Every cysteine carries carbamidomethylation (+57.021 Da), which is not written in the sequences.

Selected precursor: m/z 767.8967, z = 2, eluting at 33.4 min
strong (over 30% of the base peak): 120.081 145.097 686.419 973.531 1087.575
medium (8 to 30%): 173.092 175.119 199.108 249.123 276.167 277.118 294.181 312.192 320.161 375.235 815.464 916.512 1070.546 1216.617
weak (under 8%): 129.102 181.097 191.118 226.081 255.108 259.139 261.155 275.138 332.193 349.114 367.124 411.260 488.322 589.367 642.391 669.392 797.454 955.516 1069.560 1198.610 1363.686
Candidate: TAFQNGTEPTIVTR
Conf.: 0.99
Modifications: none | Elemental formula: C66H107N19O23 | Error: +0.1 ppm | Matched intensity: 82% | Bonds covered: 12 of 13 | Stretches of unproven order: T1-A2
Fragment matches:
y1 175.119
y2 276.167
y3 375.235
y4 488.322
y5 589.367
y6 686.419
y7 815.464
y8 916.512
y9 973.531
y10 1087.575
b2 173.092
b3 320.161
y2-17 259.139
y6-17 669.392
y7-18 797.454
y9-18 955.516
y10-18 1069.560
y10-17 1070.546
y11-17 1198.610
a2 145.097
internal-PT-18 181.097
internal-PT 199.108
internal-PTI-18 294.181
internal-PTI 312.192
internal-PTIV 411.260
Imm-F 120.081

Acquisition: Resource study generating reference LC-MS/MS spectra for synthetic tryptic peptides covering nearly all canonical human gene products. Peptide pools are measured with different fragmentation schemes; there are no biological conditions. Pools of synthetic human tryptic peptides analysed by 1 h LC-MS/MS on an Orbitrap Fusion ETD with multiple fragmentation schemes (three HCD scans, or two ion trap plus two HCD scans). Experimental condition: run type: standard. Fragmentation was done with HCD. The peptides are synthetic standards.